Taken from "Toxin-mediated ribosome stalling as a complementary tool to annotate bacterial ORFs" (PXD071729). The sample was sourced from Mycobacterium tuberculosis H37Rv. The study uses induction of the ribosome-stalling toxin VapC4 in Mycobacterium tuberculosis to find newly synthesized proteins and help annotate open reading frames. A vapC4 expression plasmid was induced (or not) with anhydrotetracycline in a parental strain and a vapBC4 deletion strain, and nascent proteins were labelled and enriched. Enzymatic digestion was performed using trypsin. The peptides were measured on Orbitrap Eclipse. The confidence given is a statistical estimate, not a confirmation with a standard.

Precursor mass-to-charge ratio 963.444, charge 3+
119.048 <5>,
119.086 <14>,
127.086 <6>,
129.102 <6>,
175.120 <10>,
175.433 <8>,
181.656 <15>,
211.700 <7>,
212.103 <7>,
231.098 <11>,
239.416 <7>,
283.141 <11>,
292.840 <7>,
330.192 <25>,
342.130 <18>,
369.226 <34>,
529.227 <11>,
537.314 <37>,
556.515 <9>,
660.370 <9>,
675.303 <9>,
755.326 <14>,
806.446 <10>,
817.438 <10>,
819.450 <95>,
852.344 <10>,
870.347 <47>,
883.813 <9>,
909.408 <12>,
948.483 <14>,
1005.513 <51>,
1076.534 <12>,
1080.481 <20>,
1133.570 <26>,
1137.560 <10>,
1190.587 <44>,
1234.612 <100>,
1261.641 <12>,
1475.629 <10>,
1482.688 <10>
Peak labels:
819.450  y(8)
1005.513  y(10)
870.347  b(9)
1190.587  y(13)
537.314  y(5)
369.226  y(3)
1133.570  y(12)
1080.481  b(11)
342.130  b(3)
948.483  y(9)
755.326  b(8)
1261.641  y(14)
1076.534  y(11)
529.227  int(PTGSAD)
283.141  int(PNA)
231.098  int(TE)
175.120  y(1)
852.344  b(9)-H2O
212.103  int(PN)
Peptide call: PDEPTGSADPLTSTEEAGGAGEPNAPAPPR
Match probability: 90%
Mods: none | Bonds covered: 14 of 29 | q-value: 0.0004 | Species: Mycobacterium tuberculosis | Precursor neutral mass: 2887.310 Da | Order not fixed by the main ion series: P1-E3, P4-A8, P10-L11, T12-E16, P23-A25, P26-A27